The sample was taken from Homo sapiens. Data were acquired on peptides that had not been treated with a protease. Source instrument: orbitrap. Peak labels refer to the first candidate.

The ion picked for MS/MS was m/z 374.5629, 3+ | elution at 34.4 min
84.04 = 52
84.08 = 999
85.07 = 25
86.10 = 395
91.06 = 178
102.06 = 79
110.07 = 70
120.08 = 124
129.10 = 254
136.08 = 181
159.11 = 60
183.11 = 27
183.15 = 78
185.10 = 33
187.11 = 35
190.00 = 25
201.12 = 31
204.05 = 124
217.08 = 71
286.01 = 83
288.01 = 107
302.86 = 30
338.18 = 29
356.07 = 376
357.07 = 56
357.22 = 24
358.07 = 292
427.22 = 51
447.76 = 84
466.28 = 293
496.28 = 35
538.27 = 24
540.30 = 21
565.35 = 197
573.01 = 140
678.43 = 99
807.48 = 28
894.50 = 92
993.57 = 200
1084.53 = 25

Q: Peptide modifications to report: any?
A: Modifications to report: none.

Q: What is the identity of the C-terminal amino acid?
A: That is tyrosine (Y).

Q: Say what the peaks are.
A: 338.18 (y2); 466.28 (y3); 565.35 (y4); 678.43 (y5); 807.48 (y6); 894.50 (y7); 447.76 (y7²⁺); 993.57 (y8); 427.22 (b4-NH3); 540.30 (b5-NH3); 84.04 (E-H2O immonium); 84.08 (K-NH3 immonium); 86.10 (L/I immonium); 102.06 (E immonium); 136.08 (Y immonium)

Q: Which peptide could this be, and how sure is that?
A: KVSELVKRY
Match confidence: 0.99

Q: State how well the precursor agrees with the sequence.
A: Compared with the calculated m/z (374.5608), the error amounts to +5.7 ppm.